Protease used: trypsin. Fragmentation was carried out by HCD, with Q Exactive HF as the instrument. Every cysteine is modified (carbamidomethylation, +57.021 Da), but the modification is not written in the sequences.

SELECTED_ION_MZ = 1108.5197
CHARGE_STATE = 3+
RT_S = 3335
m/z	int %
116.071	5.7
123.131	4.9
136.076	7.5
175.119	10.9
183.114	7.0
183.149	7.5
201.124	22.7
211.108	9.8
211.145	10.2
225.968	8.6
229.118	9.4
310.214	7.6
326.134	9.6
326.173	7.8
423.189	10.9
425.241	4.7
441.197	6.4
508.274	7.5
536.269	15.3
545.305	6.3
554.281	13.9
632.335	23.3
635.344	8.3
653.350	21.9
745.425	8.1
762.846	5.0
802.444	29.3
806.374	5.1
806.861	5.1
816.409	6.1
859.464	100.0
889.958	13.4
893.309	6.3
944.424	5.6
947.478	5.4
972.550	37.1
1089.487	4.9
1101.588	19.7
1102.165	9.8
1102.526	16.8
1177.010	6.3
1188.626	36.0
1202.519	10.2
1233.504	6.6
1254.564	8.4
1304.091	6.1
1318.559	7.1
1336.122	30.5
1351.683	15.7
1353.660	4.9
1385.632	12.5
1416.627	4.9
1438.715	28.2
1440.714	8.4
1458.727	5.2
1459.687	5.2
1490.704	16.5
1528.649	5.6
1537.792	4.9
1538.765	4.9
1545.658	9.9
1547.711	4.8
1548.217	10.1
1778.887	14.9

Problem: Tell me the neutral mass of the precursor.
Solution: 3322.537 Da [(m/z − 1.00728) × 3].

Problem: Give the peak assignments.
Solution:
| m/z | ion |
|---|---|
| 859.464 | y8 |
| 972.550 | y9 |
| 1188.626 | y11 |
| 1336.122 | y24 2+ |
| 802.444 | y7 |
| 1438.715 | y13 |
| 632.335 | y5 |
| 201.124 | a2 |
| 653.350 | b6 |
| 1101.588 | y10 |
| 1102.526 | prec-H2O 3+ |
| 1490.704 | y27 2+ |
| 1351.683 | y12 |
| 536.269 | b5-H2O |
| 1778.887 | y17 |
| 554.281 | b5 |
| 889.958 | y17 2+ |
| 1385.632 | y25 2+ |
| 423.189 | b4-H2O |
| 175.119 | y1 |
| 211.145 | int. PL |
| 1548.217 | y28 2+ |
| 1545.658 | b13 |
| 211.108 | b2-H2O |
| 326.134 | b3-H2O |
| 229.118 | b2 |
| 1254.564 | y23 2+ |
| 635.344 | b6-H2O |
| 745.425 | y6 |
| 326.173 | int. DPL |
| 310.214 | int. PLV |
| 183.149 | int. PL-CO |
| 136.076 | immonium Y |
| 441.197 | b4 |
| 545.305 | y4 |
| 816.409 | b7 |
| 1528.649 | b13-NH3 |
| 947.478 | y18 2+ |
| 1537.792 | y14 |
| 425.241 | int. VDPL |

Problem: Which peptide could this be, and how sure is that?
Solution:
1. EVDPLVYNM(ox)SHEDPGSVSYSEIGGLSEQIR 99%

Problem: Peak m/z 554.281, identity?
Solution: m/z 554.281 is b5: the first 5 residues (EVDPL), charge 1+.

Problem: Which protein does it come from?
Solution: 26S proteasome regulatory subunit 10B (F2P81_023994, A0A6A4RY30), residues 136 to 165; it is shared, with other genes numbering 2.

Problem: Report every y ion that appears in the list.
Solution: y1, y4, y5, y6, y7, y8, y9, y10, y11, y12, y13, y14, y17, y18, y23, y24, y25, y27 and y28.

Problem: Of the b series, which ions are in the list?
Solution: b2, b4, b5, b6, b7 and b13.